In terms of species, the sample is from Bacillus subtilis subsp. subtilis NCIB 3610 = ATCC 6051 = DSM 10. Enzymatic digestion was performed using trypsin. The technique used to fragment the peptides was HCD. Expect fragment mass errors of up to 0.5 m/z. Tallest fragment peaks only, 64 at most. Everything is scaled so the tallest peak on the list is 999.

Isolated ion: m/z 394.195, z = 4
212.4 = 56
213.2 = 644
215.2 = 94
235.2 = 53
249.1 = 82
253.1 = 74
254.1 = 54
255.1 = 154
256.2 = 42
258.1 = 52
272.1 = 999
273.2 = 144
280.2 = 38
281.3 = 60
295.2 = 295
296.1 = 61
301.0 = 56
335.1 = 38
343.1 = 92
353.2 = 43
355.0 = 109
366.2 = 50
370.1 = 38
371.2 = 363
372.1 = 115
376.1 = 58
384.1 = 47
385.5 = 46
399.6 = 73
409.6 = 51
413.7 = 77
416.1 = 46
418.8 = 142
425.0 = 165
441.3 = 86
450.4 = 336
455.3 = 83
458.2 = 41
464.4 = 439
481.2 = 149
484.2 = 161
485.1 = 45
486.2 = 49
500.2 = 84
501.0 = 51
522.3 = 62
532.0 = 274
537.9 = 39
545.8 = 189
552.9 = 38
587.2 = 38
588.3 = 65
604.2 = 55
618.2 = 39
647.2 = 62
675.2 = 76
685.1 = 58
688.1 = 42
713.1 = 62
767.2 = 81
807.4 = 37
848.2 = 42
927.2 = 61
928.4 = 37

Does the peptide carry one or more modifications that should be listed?
Yes. On the peptide: carbamidomethylation on C7.

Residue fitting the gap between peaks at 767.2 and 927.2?
The separation is 160.0, consistent with cysteine (C) with carbamidomethylation at residue mass 160.0.

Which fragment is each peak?
m/z 215.2: b2+
m/z 255.1: y2-NH3+
m/z 272.1: y2+
m/z 353.2: y3-H2O+
m/z 371.2: y3+
m/z 372.1: y3+ isotope
m/z 384.1: b6++
m/z 455.3: b7-H2O++
m/z 464.4: b7++
m/z 484.2: y4+
m/z 485.1: y4+ isotope
m/z 545.8: b8++
m/z 647.2: y5+
m/z 767.2: b6+
m/z 807.4: y6+
m/z 927.2: b7+
m/z 928.4: b7+ isotope

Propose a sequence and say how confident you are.
* TLYHDHC[Carbamidomethyl]YIVPR [0.99]

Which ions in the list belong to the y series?
y2, y3, y4, y5 and y6.